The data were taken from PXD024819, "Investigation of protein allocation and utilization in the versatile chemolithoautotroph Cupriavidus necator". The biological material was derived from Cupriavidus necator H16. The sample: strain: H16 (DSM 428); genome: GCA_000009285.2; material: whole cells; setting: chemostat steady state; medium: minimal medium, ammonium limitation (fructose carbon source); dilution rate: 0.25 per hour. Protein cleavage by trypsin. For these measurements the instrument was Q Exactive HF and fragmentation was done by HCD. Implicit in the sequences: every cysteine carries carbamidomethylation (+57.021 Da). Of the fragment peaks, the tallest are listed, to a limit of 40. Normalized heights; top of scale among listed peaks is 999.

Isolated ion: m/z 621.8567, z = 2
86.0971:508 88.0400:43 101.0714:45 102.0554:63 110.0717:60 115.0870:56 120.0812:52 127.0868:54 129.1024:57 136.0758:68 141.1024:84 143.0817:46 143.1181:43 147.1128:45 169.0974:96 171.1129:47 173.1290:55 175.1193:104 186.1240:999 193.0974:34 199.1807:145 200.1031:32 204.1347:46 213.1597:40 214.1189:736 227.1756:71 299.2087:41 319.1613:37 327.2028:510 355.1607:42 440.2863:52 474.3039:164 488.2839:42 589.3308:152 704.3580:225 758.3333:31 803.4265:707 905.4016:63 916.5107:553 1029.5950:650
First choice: NVLIVDDSIVR
Estimated confidence: firm
Calculated mass: 1241.6980 Da; Precursor error: +0.7 ppm; Matched intensity: 83%; Bonds covered: 7 of 10; From protein: Amidophosphoribosyltransferase (purF, Q0K8I2); Species: Cupriavidus necator; Observed mass: 1241.699 Da; Order taken from the database: N1-V2, S8-V10
Matched peaks:
86.0971: Imm-L/I
88.0400: Imm-D
175.1193: y1
186.1240: a2
199.1807: internal-LI-28
213.1597: internal-VL
214.1189: b2
227.1756: internal-LI
299.2087: a3
327.2028: b3
440.2863: b4
474.3039: y4
589.3308: y5
704.3580: y6
803.4265: y7
916.5107: y8
1029.5950: y9